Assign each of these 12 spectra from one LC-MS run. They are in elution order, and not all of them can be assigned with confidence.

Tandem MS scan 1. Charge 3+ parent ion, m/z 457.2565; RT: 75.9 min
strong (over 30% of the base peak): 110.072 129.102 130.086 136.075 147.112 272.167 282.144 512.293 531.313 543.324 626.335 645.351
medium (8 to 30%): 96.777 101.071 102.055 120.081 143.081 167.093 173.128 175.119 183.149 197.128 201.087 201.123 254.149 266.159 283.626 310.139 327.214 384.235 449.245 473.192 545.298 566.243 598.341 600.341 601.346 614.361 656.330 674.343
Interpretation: (+57.02)-RIGQNVNPSSIK, probability 70%; else something else, probability 30%
Matched peaks:
* 101.071 = immonium Q
* 129.102 = y1-H2O
* 130.086 = y1-NH3
* 147.112 = y1
* 266.159 = y5++
* 327.214 = b2
* 384.235 = b3
* 512.293 = b4
* 531.313 = y5
* 598.341 = a5
* 626.335 = b5
* 645.351 = y6

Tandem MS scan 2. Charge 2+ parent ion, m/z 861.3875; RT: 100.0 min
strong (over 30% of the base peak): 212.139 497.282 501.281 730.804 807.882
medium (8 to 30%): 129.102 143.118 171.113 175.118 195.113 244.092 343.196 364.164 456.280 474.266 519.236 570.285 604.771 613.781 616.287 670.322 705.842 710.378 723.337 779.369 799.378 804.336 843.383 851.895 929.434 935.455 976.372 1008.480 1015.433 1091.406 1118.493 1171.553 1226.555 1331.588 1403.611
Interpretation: IFGPSKDWEC(+57.02)HC(+57.02)GK at M+1, probability 90%
Formula: C75H109N21O22S2
Matched peaks:
* 129.102 = y1-H2O
* 364.164 = y3
* 730.804 = y12++
* 804.336 = y13++
* 976.372 = y7
* 1091.406 = y8

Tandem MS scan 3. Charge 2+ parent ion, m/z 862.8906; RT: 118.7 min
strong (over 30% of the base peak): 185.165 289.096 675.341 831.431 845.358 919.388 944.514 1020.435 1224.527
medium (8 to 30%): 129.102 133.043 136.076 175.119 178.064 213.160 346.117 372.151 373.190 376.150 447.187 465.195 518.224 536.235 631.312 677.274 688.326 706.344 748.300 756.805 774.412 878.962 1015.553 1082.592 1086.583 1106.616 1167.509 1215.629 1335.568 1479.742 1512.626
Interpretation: VIC(+57.02)QGFTGGQGTFHSE, probability 90%
Formula: C74H109N21O25S | Precursor error: +2.4 ppm | Specificity: one end was not made by the enzyme
Matched peaks:
* 133.043 = immonium C(cam)
* 185.165 = a2
* 213.160 = b2
* 346.117 = internal C(+57.02)QG
* 372.151 = y3
* 373.190 = b3
* 748.300 = y14-NH3++
* 756.805 = y14++
* 919.388 = y9
* 1020.435 = y10
* 1167.509 = y11
* 1224.527 = y12
* 1335.568 = y13-NH3
* 1512.626 = y14

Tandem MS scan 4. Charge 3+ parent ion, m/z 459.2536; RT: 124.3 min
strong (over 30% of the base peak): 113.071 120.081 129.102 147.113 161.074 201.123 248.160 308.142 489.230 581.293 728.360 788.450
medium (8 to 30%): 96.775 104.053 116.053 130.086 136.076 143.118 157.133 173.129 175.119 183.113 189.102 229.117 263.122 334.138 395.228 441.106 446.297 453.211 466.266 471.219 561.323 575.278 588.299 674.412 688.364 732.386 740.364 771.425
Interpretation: KDGSTVNLDSLVK, probability 99%
Formula: C58H102N16O22 | Precursor error: +2.5 ppm | Specificity: one end was not made by the enzyme
Matched peaks:
* 129.102 = y1-H2O
* 130.086 = y1-NH3
* 147.113 = y1
* 446.297 = y4
* 471.219 = b5-H2O
* 489.230 = b5
* 561.323 = y5
* 588.299 = b6
* 674.412 = y6
* 771.425 = y7-NH3
* 788.450 = y7

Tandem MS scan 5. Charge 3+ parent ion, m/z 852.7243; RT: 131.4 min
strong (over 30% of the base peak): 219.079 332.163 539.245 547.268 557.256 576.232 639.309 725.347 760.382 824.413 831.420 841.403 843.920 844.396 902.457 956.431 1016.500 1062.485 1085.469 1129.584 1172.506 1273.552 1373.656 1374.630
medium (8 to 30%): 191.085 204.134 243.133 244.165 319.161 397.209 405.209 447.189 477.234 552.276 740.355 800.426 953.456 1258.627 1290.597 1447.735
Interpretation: PATDATPAVEASATTSEDTTSFTER, probability 99%
Formula: C105H166N28O46 | Precursor error: -0.0 ppm | Specificity: one end was not made by the enzyme
Matched peaks:
* 397.209 = internal PAVE
* 405.209 = y3
* 539.245 = b6-H2O
* 552.276 = y4
* 557.256 = b6
* 639.309 = y5
* 725.347 = b8
* 740.355 = y6
* 824.413 = b9
* 841.403 = y7
* 953.456 = b10
* 956.431 = y8
* 1085.469 = y9
* 1172.506 = y10
* 1273.552 = y11

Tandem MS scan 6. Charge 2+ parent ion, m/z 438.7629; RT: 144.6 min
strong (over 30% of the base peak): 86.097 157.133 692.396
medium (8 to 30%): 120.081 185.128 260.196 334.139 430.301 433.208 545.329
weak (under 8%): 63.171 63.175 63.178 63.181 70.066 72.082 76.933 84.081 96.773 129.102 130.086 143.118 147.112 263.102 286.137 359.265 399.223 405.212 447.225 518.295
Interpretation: AIFDAVIK, probability 99%
Formula: C42H69N9O11 | Precursor error: -0.5 ppm | Specificity: one end was not made by the enzyme
Matched peaks:
* 72.082 = immonium V
* 84.081 = immonium K-NH3
* 86.097 = immonium L/I
* 120.081 = immonium F
* 129.102 = y1-H2O
* 130.086 = y1-NH3
* 147.112 = y1
* 157.133 = a2
* 185.128 = b2
* 260.196 = y2
* 263.102 = internal FD
* 286.137 = internal DAV
* 334.139 = internal FDA
* 359.265 = y3
* 399.223 = internal DAVI
* 430.301 = y4
* 433.208 = internal FDAV
* 447.225 = b4
* 545.329 = y5
* 692.396 = y6

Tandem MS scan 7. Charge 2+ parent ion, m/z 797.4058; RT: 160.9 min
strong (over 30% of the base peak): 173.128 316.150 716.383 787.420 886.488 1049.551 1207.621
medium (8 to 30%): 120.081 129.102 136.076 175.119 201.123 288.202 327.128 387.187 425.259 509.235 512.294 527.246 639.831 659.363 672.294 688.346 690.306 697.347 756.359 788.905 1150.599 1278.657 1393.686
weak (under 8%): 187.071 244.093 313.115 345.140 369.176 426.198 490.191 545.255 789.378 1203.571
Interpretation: SIDAGTYVAGFSHLR, probability 99%
Formula: C71H108N20O22 | Precursor error: +1.5 ppm | Specificity: one end was not made by the enzyme
Matched peaks:
* 120.081 = immonium F
* 136.076 = immonium Y
* 173.128 = a2
* 175.119 = y1
* 187.071 = internal DA
* 201.123 = b2
* 244.093 = internal DAG
* 288.202 = y2
* 316.150 = b3
* 345.140 = internal DAGT
* 369.176 = b4-H2O
* 387.187 = b4
* 425.259 = y3
* 426.198 = b5-H2O
* 512.294 = y4
* 527.246 = b6-H2O
* 545.255 = b6
* 639.831 = y12++
* 659.363 = y5
* 688.346 = y13-H2O++
* 690.306 = b7-H2O
* 697.347 = y13++
* 716.383 = y6
* 787.420 = y7
* 789.378 = b8-H2O
* 886.488 = y8
* 1049.551 = y9
* 1150.599 = y10
* 1207.621 = y11
* 1278.657 = y12
* 1393.686 = y13

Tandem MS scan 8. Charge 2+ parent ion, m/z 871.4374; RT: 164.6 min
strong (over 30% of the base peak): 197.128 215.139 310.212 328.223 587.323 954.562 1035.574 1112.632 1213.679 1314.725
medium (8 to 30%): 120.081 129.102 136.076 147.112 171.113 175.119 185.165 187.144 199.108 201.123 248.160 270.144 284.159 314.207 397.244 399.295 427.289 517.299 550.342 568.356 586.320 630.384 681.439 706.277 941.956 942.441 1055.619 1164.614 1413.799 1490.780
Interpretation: TPAC(+57.02)FEPTIDYVVTK at M+1, probability 75%; else something else, probability 25%
Matched peaks:
* 120.081 = immonium F
* 129.102 = y1-H2O
* 136.076 = immonium Y
* 147.112 = y1
* 171.113 = a2
* 199.108 = b2
* 248.160 = y2
* 270.144 = b3
* 1035.574 = y9
* 1164.614 = y10

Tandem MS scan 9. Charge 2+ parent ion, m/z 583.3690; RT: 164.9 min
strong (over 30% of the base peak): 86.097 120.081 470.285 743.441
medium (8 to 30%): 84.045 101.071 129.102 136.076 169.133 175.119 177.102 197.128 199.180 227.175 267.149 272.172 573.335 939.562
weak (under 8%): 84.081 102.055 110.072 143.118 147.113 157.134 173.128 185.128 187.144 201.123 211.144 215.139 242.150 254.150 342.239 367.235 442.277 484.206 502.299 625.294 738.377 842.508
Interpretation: ILPVGLAVVER, probability 99%
Formula: C54H96N14O14 | Precursor error: +0.3 ppm | Specificity: one end was not made by the enzyme
Matched peaks:
* 84.045 = immonium E-H2O
* 86.097 = immonium L/I
* 102.055 = immonium E
* 157.134 = internal LA-CO
* 169.133 = internal PV-CO
* 175.119 = y1
* 185.128 = internal LA
* 197.128 = internal PV
* 199.180 = a2
* 211.144 = internal LP
* 227.175 = b2
* 242.150 = internal GLA
* 254.150 = internal PVG
* 367.235 = internal LPVG
* 470.285 = y9++
* 502.299 = y4
* 573.335 = y5
* 743.441 = y7
* 842.508 = y8
* 939.562 = y9

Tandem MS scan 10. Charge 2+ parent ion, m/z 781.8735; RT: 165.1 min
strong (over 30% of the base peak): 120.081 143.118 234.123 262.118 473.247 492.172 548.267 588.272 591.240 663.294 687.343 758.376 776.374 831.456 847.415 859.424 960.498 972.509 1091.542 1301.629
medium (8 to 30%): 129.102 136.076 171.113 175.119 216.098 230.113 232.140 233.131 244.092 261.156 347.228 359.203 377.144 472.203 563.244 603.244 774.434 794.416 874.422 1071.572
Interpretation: (+57.02)-GFDDVLTAVDNPSR, probability 65%; else something else, probability 35%
Matched peaks:
* 120.081 = immonium F
* 143.118 = internal AV-CO
* 171.113 = internal AV
* 175.119 = y1
* 234.123 = a2
* 262.118 = b2
* 359.203 = y3
* 377.144 = b3
* 473.247 = y4
* 492.172 = b4
* 563.244 = a5
* 588.272 = y5
* 591.240 = b5
* 687.343 = y6
* 758.376 = y7
* 859.424 = y8
* 972.509 = y9
* 1071.572 = y10
* 1301.629 = y12

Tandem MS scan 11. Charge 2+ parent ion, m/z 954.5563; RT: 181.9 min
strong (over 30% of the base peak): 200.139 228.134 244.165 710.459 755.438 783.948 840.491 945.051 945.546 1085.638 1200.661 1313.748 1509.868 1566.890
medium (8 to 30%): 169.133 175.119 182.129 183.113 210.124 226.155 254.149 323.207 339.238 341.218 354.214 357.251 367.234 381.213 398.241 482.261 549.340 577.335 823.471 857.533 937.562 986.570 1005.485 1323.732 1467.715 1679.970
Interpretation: QVIGPVLDVEFPAGKLPK at M+1, probability 99%
Formula: C90H147N21O24
Matched peaks:
* 200.139 = a2
* 210.124 = b2-H2O
* 226.155 = y2-H2O
* 228.134 = b2
* 244.165 = y2
* 254.149 = internal GPV
* 323.207 = b3-H2O
* 339.238 = y3-H2O
* 341.218 = b3
* 354.214 = internal PAGK
* 357.251 = y3
* 367.234 = internal VIGP
* 381.213 = b4-NH3
* 398.241 = b4
* 577.335 = b6-NH3
* 710.459 = y7
* 755.438 = y14++
* 783.948 = y15++
* 823.471 = b16-H2O++
* 840.491 = y16++
* 857.533 = y8
* 945.051 = prec-H2O++
* 945.546 = prec-NH3++
* 986.570 = y9
* 1085.638 = y10
* 1200.661 = y11
* 1313.748 = y12
* 1509.868 = y14
* 1566.890 = y15
* 1679.970 = y16

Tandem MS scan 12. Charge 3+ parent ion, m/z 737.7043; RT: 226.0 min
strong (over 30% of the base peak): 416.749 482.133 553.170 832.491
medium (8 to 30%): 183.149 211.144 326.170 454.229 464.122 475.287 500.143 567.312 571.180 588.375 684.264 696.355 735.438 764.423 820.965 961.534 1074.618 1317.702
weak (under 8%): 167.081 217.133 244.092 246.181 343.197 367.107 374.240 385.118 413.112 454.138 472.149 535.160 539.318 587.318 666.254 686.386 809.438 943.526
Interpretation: C(+39.99)DGPSALPLDQLEPFLTQVK, probability 70%; else something else, probability 30%
Matched peaks:
* 183.149 = internal LP-CO
* 211.144 = internal LP
* 244.092 = internal DQ
* 246.181 = y2
* 326.170 = internal PLD
* 343.197 = internal LTQ
* 374.240 = y3
* 385.118 = a4
* 413.112 = b4
* 416.749 = y7++
* 454.229 = internal PLDQ
* 472.149 = a5
* 475.287 = y4
* 482.133 = b5-H2O
* 500.143 = b5
* 553.170 = b6-H2O
* 567.312 = internal PLDQL
* 571.180 = b6
* 587.318 = internal PFLTQ
* 588.375 = y5
* 666.254 = b7-H2O
* 684.264 = b7
* 686.386 = internal PFLTQV
* 696.355 = internal PLDQLE
* 735.438 = y6
* 764.423 = y13++
* 820.965 = y14++
* 832.491 = y7
* 943.526 = y8-H2O
* 961.534 = y8
* 1074.618 = y9
* 1317.702 = y11

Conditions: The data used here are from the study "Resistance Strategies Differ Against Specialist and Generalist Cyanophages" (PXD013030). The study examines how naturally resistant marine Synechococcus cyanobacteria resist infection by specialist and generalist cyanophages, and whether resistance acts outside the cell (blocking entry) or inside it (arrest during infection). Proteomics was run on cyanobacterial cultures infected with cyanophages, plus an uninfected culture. The digesting enzyme was trypsin. Fragmentation: HCD; instrument: Q Exactive.